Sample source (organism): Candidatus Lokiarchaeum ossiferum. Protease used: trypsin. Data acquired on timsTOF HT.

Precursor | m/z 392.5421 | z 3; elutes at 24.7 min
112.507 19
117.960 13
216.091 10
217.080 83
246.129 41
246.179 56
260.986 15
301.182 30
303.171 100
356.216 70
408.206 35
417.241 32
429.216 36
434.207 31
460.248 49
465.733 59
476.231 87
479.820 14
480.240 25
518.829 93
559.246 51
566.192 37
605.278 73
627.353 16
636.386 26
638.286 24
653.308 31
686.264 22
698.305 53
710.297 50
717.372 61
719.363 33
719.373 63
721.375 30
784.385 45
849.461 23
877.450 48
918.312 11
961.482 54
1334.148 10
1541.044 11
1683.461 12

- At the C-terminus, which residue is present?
  Lysine, written K.

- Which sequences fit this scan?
  ITDKLEDDVK
Assignment confidence: 0.95
Other candidates: none

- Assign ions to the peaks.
  476.23 -> y4 | 605.28 -> y5 | 465.73 -> b8^2+ | 246.18 -> y2 | 961.48 -> y8 | 408.21 -> b7^2+

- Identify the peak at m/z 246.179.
  The ion observed at m/z 246.179 is y2. It represents the last 2 residues (VK), charge 1+.

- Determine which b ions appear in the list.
  b7 and b8.

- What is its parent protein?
  DNA topoisomerase 6 subunit B (NEF87_001819, A0ABY6HPU1), residues 571 to 580.